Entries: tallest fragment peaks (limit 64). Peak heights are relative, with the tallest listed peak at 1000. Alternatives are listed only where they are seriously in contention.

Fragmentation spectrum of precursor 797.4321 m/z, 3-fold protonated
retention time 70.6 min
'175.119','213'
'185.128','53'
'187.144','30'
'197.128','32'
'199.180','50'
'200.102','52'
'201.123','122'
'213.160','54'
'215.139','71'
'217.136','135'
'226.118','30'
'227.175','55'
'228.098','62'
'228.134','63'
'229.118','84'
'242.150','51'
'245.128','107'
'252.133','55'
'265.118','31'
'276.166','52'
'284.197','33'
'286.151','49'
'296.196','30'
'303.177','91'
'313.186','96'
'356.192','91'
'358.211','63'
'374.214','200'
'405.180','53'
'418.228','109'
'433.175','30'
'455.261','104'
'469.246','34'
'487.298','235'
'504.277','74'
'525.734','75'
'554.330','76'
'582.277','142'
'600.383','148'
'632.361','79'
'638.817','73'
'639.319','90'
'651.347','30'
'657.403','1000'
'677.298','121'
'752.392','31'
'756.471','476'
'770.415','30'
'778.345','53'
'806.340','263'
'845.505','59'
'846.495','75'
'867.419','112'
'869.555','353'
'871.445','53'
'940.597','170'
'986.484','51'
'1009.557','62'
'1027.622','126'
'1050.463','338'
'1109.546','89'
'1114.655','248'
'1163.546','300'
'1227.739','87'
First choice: MIDM(+15.99)GIEPFLLSSALVGLIAQR - moderate; else M(+15.99)IDMGIEPFLLSSALVGLIAQR - very weak
Positional isomers that this scan does not fully resolve.
Source protein: Type II secretion system protein E (Cthe_1107, A3DEG0)
Protein positions: 652-673
Organism: Acetivibrio thermocellus
Measured neutral mass: 2389.274 Da
Assigned peaks for the first candidate: {"y1": 175.119, "internal-AL": 185.128, "internal-LL-CO": 199.180, "internal-AQ": 200.102, "internal-LS": 201.123, "internal-LV": 213.160, "a2": 217.136, "internal-LL": 227.175, "internal-ID": 229.118, "b2": 245.128, "internal-ALV": 284.197, "y2-NH3": 286.151, "y2": 303.177, "internal-IAQ": 313.186, "internal-PFL": 358.211, "y3": 374.214, "internal-IDM(+15.99)G": 433.175, "y4": 487.298, "y5": 600.383, "y6": 657.403, "b6": 677.298, "y7": 756.471, "a7": 778.345, "b7": 806.340, "y8": 869.555, "y9": 940.597, "y10": 1027.622, "b9": 1050.463, "y11": 1114.655, "b10": 1163.546, "y12": 1227.739}

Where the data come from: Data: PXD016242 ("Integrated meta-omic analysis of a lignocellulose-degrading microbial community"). Sample conditions: organism: SEM1b microbial consortium (Ruminiclostridium thermocellum, Coprothermobacter proteolyticus, Methanothermobacter thermautotrophicus and others); material: cells from culture; medium: spruce cellulose medium; time: 18 h. For digestion, trypsin was used. For these measurements the instrument was Q Exactive and fragmentation was done by HCD.